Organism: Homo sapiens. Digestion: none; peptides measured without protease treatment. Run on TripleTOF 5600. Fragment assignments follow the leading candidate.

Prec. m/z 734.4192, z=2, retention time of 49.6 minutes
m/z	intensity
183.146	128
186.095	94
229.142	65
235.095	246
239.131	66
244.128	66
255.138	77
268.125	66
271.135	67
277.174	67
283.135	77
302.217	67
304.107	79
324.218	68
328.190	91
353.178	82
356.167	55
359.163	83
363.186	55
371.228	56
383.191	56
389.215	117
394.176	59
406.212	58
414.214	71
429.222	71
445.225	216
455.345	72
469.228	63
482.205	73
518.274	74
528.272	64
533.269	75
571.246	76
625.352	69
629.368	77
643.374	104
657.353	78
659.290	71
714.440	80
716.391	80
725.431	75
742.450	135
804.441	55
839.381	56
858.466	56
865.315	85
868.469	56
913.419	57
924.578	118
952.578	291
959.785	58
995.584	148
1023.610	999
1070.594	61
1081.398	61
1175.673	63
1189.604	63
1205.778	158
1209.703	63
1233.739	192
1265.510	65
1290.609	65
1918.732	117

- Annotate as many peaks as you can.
  235.095,y2 +TD
445.225,y4 +PI
629.368,y6 +LA
643.374,b5
742.450,b6 +V
952.578,b8 +PL
1023.610,b9 +A
1233.739,b11 +PI
356.167,b3-H2O
625.352,b5-H2O
714.440,a6
924.578,a8
725.431,prec-H2O++

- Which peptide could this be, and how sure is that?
  1) (ac)-MLSLRVPLAPITD (0.99)

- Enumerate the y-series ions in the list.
  y2, y4 and y6.

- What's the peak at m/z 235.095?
  The peak at m/z 235.095 is assigned to y2, which represents the last 2 residues (TD), charge 1+.